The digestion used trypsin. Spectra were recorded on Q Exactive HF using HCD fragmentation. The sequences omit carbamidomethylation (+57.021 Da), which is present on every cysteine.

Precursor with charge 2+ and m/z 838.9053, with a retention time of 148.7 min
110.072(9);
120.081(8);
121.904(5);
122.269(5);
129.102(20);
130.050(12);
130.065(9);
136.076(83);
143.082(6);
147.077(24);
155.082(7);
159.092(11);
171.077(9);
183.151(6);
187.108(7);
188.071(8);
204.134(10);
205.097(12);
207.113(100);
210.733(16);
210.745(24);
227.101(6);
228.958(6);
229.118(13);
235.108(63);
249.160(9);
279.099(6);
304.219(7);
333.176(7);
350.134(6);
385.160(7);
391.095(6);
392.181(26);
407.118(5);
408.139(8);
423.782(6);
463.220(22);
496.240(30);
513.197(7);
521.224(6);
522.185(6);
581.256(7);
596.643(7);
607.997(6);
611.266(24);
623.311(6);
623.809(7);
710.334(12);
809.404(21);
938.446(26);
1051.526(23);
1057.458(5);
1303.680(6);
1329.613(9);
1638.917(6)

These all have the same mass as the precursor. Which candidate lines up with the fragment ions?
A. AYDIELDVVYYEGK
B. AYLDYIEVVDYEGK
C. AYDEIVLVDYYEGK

B; AYLDYIEVVDYEGK. b and y ions with a match: 6 for A, 11 for B and 5 for C.

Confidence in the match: 0.99
Assignments:
129.102  y1-H2O
136.076  Imm-Y
187.108  y2-NH3
204.134  y2
207.113  a2
229.118  int LD
235.108  b2
279.099  int DY
333.176  y3
350.134  int YEG
392.181  int YLD
408.139  int DYE
463.220  b4
496.240  y4
521.224  int DYIE
611.266  y5
710.334  y6
809.404  y7
938.446  y8
1051.526  y9
1329.613  y11